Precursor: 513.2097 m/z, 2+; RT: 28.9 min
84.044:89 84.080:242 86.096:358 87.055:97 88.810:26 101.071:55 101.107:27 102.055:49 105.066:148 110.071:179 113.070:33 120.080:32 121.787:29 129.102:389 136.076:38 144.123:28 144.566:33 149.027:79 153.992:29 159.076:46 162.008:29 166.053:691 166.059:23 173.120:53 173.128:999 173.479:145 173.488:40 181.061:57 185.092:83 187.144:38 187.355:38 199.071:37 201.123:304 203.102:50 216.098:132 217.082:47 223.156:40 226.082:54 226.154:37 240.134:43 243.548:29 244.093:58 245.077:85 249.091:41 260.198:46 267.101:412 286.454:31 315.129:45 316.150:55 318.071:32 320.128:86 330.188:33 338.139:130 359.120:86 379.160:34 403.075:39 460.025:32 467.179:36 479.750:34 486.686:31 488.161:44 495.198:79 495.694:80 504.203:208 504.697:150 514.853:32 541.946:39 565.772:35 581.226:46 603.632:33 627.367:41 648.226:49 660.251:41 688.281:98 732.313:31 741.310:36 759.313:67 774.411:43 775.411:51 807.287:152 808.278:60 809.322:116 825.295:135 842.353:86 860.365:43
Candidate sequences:
* SLDENEATM[+15.9949]: very strong
PTMs: oxidation on M9 | Error: +2.9 ppm | Taxon: Homo sapiens | Observed mass: 1024.405 Da | Residues whose order the peaks leave open: S1-L2
Annotation:
immonium E-H2O: 84.044
immonium L/I: 86.096
immonium N: 87.055
immonium E: 102.055
y1: 166.053
a2: 173.128
b2: 201.123
y2-CH4SO: 203.102
int. EN-CO: 216.098
int. DE-CO: 217.082
int. EN-H2O: 226.082
int. EN: 244.093
int. DE: 245.077
y2-H2O: 249.091
y2: 267.101
int. NEA: 315.129
b3: 316.150
y3-H2O: 320.128
y3: 338.139
int. DEN: 359.120
y4: 467.179
int. DENE: 488.161
parent-H2O 2+: 504.203
parent-NH3 2+: 504.697
y5: 581.226
b6: 688.281
b7-H2O: 741.310
b7: 759.313
y7-H2O: 807.287
y7: 825.295
b8-H2O: 842.353
b8: 860.365

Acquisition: The material is from Homo sapiens. Sample conditions: run type: fraction series; strain: SK-N-MC expressing HLA-A*02:01; material: cells; health: Ewing sarcoma; treatment: interferon gamma; dose: 100 IU/mL; time: 24 h; extract: HLA class I peptides (bb7.2 immunoprecipitation); fraction: 1. Keep in mind that nobody digested this sample with a protease before measuring it. Mass spectrometer: Orbitrap Fusion. Fragmentation method: HCD.